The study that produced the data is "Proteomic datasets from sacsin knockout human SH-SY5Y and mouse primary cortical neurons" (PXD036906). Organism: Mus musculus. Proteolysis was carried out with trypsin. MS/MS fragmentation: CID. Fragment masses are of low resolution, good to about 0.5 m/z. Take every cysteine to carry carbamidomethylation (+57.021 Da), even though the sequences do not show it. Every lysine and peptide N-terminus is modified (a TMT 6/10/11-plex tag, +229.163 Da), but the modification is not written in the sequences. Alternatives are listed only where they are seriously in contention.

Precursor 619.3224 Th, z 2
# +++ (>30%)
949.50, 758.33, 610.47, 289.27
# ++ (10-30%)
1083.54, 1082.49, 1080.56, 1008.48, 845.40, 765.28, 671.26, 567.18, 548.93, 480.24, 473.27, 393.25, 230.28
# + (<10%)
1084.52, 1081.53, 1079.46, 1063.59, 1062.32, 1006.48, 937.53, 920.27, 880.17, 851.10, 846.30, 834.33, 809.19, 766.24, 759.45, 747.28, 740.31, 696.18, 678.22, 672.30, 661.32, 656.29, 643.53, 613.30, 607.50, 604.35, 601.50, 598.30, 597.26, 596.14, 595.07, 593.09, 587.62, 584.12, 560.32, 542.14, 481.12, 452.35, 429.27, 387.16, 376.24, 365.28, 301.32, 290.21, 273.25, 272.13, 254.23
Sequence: AQLEYDGGR (confident)
PTMs: only the fixed ones
Precursor mass error: +0.1 ppm
Organism: Mus musculus
Order not fixed by the main ion series: none
Annotated peaks:
| m/z | ion |
|---|---|
| 272.13 | y3-17 |
| 289.27 | y3 |
| 301.32 | b1 |
| 429.27 | b2 |
| 542.14 | b3 |
| 567.18 | y5 |
| 610.47 | precursor-18^2+ |
| 671.26 | b4 |
| 672.30 | b4 isotope |
| 678.22 | y6-18 |
| 696.18 | y6 |
| 809.19 | y7 |
| 834.33 | b5 |
| 920.27 | y8-17 |
| 937.53 | y8 |
| 949.50 | b6 |
| 1006.48 | b7 |
| 1063.59 | b8 |